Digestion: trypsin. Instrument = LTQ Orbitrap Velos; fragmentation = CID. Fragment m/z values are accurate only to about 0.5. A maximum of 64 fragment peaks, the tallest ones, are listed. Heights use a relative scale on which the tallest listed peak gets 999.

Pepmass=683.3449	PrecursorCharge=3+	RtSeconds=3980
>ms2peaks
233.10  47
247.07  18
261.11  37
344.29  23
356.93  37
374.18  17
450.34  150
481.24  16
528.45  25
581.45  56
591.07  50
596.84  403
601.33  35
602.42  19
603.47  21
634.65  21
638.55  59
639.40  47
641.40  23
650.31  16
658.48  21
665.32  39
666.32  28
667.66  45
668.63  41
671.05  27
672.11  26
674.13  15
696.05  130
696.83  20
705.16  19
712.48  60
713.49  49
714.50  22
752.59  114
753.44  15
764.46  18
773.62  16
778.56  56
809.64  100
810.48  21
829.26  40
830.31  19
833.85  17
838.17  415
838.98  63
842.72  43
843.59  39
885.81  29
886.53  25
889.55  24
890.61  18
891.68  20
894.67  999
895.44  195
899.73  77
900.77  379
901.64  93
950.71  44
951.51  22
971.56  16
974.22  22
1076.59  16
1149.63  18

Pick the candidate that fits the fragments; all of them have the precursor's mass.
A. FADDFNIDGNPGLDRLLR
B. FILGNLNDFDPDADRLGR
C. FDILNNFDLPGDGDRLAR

Best fit: B
Matching b and y ions: 3 for A, 15 for B and 5 for C.

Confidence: very high
Fragment annotation:
  233.10 a2
  261.11 b2
  344.29 y6++
  450.34 y8++
  581.45 y10++
  596.84 y16+++
  641.40 b6-NH3
  658.48 b6
  696.05 y12++
  752.59 y13++
  809.64 y14++
  838.17 y15++
  894.67 y16++
  900.77 b16-NH3++
  1149.63 b10